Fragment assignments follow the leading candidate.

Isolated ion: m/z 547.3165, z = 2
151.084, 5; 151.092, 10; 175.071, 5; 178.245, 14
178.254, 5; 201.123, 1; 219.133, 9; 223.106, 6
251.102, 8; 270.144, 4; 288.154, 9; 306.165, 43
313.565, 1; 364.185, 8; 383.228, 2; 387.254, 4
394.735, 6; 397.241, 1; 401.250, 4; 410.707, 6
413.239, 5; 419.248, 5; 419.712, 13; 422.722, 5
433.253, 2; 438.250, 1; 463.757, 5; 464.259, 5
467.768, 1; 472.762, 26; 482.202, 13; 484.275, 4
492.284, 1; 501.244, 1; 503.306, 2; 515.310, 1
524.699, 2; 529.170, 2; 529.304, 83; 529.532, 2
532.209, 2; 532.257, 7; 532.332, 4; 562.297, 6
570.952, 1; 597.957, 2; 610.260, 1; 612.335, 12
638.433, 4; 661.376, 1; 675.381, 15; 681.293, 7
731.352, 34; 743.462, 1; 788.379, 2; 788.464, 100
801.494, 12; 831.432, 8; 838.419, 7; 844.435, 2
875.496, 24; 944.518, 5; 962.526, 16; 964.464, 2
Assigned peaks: {"219.133": "y2", "306.165": "y3", "419.248": "y4", "532.332": "y5", "661.376": "y6", "433.253": "b3", "562.297": "b4", "675.381": "b5", "788.464": "b6", "394.735": "b6^2", "875.496": "b7", "438.250": "b7^2", "962.526": "b8", "201.123": "y2-H2O", "288.154": "y3-H2O", "944.518": "b8-H2O", "472.762": "b8-H2O^2", "175.071": "int(SS)"}
Candidates, best first:
* RYLELISSI	99%
Mods: none
Precursor error: +0.5 ppm
Share of listed intensity explained: 46%
Backbone bonds with an ion: 6 of 8
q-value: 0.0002
From protein: Intraflagellar transport protein 122 homolog (IFT122, Q9HBG6)
Protein positions: 673-681
Residues whose order the peaks leave open: R1-L3

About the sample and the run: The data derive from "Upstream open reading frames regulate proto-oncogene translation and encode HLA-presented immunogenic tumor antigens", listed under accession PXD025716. Species: Homo sapiens. Sample conditions: material: CD34-enriched hematopoietic progenitor cells from mobilized blood; clinical group: benign (no hematological malignancy); extract: HLA class I peptides (W6/32 immunoaffinity); method: nano-LC-MS/MS, Orbitrap Fusion Lumos, CID, positive. The peptides were not produced by a protease digestion step. Fragmentation = CID.